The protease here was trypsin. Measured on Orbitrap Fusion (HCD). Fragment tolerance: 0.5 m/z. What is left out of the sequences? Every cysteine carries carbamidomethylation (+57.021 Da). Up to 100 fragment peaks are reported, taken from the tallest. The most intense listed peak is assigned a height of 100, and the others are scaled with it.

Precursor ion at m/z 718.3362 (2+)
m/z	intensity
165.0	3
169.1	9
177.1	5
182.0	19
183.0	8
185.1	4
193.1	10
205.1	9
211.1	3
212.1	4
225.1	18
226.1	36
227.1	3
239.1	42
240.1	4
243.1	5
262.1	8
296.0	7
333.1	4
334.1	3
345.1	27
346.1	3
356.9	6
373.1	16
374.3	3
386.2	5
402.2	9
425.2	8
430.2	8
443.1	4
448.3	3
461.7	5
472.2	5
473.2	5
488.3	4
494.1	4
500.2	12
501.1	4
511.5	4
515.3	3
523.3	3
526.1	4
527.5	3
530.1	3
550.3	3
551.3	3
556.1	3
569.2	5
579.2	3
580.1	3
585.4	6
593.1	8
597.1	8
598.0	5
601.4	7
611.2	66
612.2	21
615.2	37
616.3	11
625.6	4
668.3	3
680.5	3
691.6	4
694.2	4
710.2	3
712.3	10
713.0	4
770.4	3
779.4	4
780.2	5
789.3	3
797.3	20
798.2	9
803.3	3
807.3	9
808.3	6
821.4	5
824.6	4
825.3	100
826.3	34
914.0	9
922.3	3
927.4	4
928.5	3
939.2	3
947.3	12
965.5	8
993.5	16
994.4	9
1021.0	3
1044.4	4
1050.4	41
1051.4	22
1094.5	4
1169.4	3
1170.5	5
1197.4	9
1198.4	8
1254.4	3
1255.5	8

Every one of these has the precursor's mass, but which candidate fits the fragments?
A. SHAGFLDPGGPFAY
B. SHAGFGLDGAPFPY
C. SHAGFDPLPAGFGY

Candidate C.

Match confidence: very high
Annotated peaks: b8 825.3; y6 611.2; y2 239.1; b11 1050.4; b6 615.2; b8+i 826.3; b11+i 1051.4; y6+i 612.2; y1 182.0; b2 225.1; b10 993.5; b5 500.2; b6+i 616.3; b7 712.3; b10+i 994.4; b12 1197.4; b8-18 807.3; b12+i 1198.4; a10 965.5; y4-18 425.2; b3 296.0; b8-18+i 808.3; y8 821.4; y3 386.2; a5 472.2; b7-18 694.2; y4 443.1; b5+i 501.1; b9 922.3